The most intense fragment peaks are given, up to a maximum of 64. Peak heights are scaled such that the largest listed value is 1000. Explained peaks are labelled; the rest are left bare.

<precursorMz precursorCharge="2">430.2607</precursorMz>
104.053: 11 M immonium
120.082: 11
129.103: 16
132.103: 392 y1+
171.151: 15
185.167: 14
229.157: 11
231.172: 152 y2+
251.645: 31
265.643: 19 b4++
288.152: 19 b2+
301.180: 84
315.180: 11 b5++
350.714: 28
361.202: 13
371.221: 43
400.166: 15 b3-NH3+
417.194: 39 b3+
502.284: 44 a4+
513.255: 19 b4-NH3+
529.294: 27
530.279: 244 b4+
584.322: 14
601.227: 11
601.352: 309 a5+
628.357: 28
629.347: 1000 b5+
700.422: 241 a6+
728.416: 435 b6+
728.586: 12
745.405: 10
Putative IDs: {"MRELVVL": "98%"}
Elemental formula: C38H70N10O10S; Theoretical neutral mass: 858.4997 Da; Intensity explained: 89%; Precursor neutral mass: 858.507 Da

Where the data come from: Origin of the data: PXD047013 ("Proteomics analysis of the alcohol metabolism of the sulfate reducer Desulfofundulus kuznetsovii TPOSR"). In terms of species, the sample is from Desulfofundulus sp. TPOSR. Conditions of this sample: strain: TPOSR (DSM 110707); genome: GCF_011393055.1; material: cells; treatment: methanol (20 mM) as electron donor; time: mid-exponential phase. The proteins were cleaved with trypsin. Spectra from Orbitrap Exploris 480, fragmentation method HCD.